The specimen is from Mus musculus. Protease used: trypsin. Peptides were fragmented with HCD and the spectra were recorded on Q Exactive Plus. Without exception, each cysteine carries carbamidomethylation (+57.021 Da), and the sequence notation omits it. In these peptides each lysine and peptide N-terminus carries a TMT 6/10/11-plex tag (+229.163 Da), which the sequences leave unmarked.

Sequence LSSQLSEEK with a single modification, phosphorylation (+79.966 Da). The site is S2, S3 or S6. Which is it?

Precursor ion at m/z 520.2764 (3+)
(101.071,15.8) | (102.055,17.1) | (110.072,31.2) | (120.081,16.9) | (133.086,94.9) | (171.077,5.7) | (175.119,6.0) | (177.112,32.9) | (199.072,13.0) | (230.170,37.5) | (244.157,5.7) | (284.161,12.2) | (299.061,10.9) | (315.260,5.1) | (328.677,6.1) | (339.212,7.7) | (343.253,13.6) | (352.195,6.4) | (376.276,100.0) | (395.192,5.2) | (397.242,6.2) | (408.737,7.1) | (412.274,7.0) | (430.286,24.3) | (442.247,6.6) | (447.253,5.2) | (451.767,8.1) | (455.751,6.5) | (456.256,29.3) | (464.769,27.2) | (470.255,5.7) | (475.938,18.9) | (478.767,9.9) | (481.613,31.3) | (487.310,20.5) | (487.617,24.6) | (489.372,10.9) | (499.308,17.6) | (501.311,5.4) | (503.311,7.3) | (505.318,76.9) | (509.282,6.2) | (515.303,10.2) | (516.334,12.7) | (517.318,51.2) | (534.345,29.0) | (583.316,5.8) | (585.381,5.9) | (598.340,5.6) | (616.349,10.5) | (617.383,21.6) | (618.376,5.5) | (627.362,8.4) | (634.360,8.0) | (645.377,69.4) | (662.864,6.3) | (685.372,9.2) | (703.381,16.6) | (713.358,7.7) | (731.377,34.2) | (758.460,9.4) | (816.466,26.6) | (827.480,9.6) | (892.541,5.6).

S6 is the site: LSSQLS(ph)EEK. Take b_3 at 517.318, b_4 at 645.377 and b_5 at 758.460: this evidence fits S6 and not S3. Placement on S6 fits b_2 at 430.286, b_3 at 517.318 and b_4 at 645.377; placement on S2 does not.

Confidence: 99%
Peak assignments: 101.07 is imm(Q), 102.06 is imm(E), 230.17 is whole tag, 244.16 is y_2-H2O++, 315.26 is a_1, 343.25 is b_1, 352.20 is y_4-H3PO4++, 376.28 is y_1, 408.74 is y_5-H3PO4++, 412.27 is b_2-H2O, 430.29 is b_2, 487.31 is y_2-H2O, 487.62 is p-H3PO4+++, 499.31 is b_3-H2O, 505.32 is y_2, 517.32 is b_3, 616.35 is y_3-H2O, 617.38 is a_4, 627.36 is b_4-H2O, 634.36 is y_3, 645.38 is b_4, 703.38 is y_4-H3PO4, 758.46 is b_5, 816.47 is y_5-H3PO4, 827.48 is b_6-H3PO4